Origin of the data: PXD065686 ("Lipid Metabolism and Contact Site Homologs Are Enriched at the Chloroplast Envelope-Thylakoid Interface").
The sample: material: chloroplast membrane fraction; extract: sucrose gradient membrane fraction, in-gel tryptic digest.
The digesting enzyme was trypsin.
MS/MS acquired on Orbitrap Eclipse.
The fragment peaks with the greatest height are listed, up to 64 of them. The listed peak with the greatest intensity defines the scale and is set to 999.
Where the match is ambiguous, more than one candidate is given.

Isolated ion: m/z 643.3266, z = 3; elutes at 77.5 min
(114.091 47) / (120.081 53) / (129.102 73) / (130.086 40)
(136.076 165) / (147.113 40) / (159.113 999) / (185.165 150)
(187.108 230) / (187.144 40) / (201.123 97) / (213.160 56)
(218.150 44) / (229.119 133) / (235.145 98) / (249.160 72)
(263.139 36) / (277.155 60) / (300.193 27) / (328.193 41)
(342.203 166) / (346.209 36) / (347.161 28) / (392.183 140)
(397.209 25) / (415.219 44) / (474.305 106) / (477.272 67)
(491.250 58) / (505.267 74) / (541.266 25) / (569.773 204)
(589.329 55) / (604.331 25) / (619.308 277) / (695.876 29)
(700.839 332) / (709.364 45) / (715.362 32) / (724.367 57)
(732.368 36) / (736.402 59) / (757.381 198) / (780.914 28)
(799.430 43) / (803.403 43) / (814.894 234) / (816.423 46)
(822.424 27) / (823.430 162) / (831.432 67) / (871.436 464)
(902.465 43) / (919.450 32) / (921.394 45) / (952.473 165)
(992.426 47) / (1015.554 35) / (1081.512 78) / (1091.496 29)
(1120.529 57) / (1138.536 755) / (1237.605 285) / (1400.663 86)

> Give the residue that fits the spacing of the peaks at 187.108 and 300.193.
Observed difference: 113.085. Matching residue: leucine or isoleucine (L/I). Residue mass: 113.084.

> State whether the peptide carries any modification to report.
None.

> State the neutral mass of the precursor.
The value is 1926.958 Da, the product of (m/z − 1.00728) and 3.

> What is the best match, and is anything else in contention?
  SVLDLYVGEESFDKQAK | 0.99

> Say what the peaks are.
120.081 = imm(F), 129.102 = y1-H2O, 130.086 = y1-NH3, 136.076 = imm(Y), 147.113 = y1, 159.113 = a2, 185.165 = int VL-CO, 187.108 = b2, 201.123 = y2-NH3, 213.160 = int VL, 218.150 = y2, 229.119 = int LD, 235.145 = int YV-CO, 249.160 = int LY-CO, 263.139 = int YV, 277.155 = int LY, 300.193 = b3, 342.203 = int LDL, 346.209 = y3, 392.183 = int DLY, 397.209 = b4-H2O, 415.219 = b4, 474.305 = y4, 491.250 = int DLYV, 505.267 = int LDLY, 541.266 = y9++, 569.773 = y10++, 589.329 = y5, 619.308 = y11++, 700.839 = y12++, 736.402 = y6, 757.381 = y13++, 814.894 = y14++, 823.430 = y7, 871.436 = y15++, 952.473 = y8, 1081.512 = y9, 1120.529 = y10-H2O, 1138.536 = y10, 1237.605 = y11, 1400.663 = y12

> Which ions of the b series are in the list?
b2, b3 and b4.

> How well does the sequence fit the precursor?
theoretical_mz=643.3264; error=+0.3 ppm.

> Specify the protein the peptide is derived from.
Chalcone isomerase domain-containing protein (KIW84_032202, A0A9D4XV48, Pisum sativum), residues 252 to 268.